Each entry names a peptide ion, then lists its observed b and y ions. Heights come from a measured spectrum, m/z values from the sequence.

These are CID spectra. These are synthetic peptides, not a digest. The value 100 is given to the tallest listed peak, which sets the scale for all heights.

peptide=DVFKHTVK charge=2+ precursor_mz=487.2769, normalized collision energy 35
147.1128=20% [y1]  215.1026=27% [b2]
242.6475=5% [y4^2+]  245.6366=4% [b4^2+]
246.1812=15% [y2]  306.6950=4% [y5^2+]
314.1661=5% [b5^2+]  347.2289=16% [y3]
362.1711=15% [b3]  364.6899=7% [b6^2+]
380.2292=84% [y6^2+]  414.2242=27% [b7^2+]
429.7634=100% [y7^2+]  612.3828=33% [y5]
627.3250=9% [b5]  728.3726=22% [b6]
759.4512=64% [y6]  827.4410=89% [b7]
858.5196=4% [y7]

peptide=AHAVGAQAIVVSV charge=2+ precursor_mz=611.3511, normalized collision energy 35
205.1183=10% [y2]  304.1867=11% [y3]
379.2088=2% [b4]  403.2551=19% [y4]
410.2272=10% [b9^2+]  459.7614=55% [b10^2+]
507.2674=5% [b6]  509.2956=55% [b11^2+]
516.3392=7% [y5]  552.8116=100% [b12^2+]
575.8326=8% [y12^2+]  587.3763=6% [y6]
635.3260=4% [b7]  706.3631=5% [b8]
715.4349=2% [y7]  819.4471=37% [b9]
843.4935=2% [y9]  918.5156=40% [b10]
1017.5840=27% [b11]  1104.6160=2% [b12]

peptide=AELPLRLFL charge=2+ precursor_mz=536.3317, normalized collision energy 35
201.0870=26% [b2]  279.1703=8% [y2]
314.1711=26% [b3]  379.7498=20% [y6^2+]
392.2544=3% [y3]  397.2502=1% [b7^2+]
436.2918=60% [y7^2+]  470.7844=65% [b8^2+]
524.3079=2% [b5]  548.3555=4% [y4]
661.4396=2% [y5]  680.4090=6% [b6]
758.4923=100% [y6]  793.4930=12% [b7]
871.5764=18% [y7]  940.5615=13% [b8]

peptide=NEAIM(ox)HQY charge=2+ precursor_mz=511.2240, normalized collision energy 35
182.0812=3% [y1]  244.0928=51% [b2]
297.6207=3% [y4^2+]  310.1397=3% [y2]
315.1299=51% [b3]  354.1627=3% [y5^2+]
356.6578=1% [b6^2+]  389.6812=6% [y6^2+]
420.6871=28% [b7^2+]  428.2140=24% [b4]
447.1987=23% [y3]  454.2025=8% [y7^2+]
575.2494=9% [b5]  594.2341=64% [y4]
707.3181=51% [y5]  712.3083=4% [b6]
778.3552=100% [y6]  840.3669=6% [b7]